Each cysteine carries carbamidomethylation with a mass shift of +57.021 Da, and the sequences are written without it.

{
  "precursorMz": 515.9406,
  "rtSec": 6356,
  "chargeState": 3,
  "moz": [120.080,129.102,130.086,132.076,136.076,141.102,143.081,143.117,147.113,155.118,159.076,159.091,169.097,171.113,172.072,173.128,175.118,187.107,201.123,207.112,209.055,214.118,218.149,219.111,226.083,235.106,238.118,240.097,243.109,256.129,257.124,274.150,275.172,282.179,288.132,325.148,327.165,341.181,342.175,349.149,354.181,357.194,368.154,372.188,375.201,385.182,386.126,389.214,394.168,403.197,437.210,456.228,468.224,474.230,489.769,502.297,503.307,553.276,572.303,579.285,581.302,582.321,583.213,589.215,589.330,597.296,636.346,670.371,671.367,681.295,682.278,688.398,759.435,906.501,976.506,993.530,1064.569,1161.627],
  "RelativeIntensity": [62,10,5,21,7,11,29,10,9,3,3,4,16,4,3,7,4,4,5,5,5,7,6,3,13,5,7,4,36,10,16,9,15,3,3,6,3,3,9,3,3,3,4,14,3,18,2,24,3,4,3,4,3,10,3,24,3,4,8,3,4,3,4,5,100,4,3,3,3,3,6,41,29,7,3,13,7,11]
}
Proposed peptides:
- (carb)-VNQPASFAVSLNGAK [80%]
- anything else [20%]
Observed mass: 1544.800 Da
Interpreted peaks: 120.080 (Imm-F), 129.102 (y1-H2O), 130.086 (y1-NH3), 141.102 (internal PA-CO), 143.081 (b1), 143.117 (internal AV-CO), 147.113 (y1), 159.076 (internal AS), 169.097 (internal PA), 171.113 (internal AV), 172.072 (internal NG), 187.107 (internal VS), 201.123 (y2-NH3), 207.112 (internal SF-CO), 218.149 (y2), 219.111 (internal FA), 235.106 (internal SF), 238.118 (internal PAS-H2O), 240.097 (b2-NH3), 243.109 (internal NQ), 256.129 (internal PAS), 257.124 (b2), 275.172 (y3), 368.154 (b3-NH3), 372.188 (y4-NH3), 385.182 (b3), 389.214 (y4), 403.197 (internal PASF), 502.297 (y5), 553.276 (b5), 572.303 (y6-NH3), 589.330 (y6), 636.346 (y13-H2O^2), 671.367 (y7-NH3), 688.398 (y7), 759.435 (y8), 906.501 (y9), 976.506 (y10-NH3), 993.530 (y10), 1064.569 (y11), 1161.627 (y12)

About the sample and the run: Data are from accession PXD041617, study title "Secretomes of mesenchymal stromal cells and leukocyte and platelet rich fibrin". The sample derives from Homo sapiens. Recorded for this sample: material: L-PRF conditioned medium; extract: conditioned medium, 3 kDa ultrafiltration. The protein sample was treated with trypsin for digestion. Run on LTQ Orbitrap Elite, fragmented with HCD.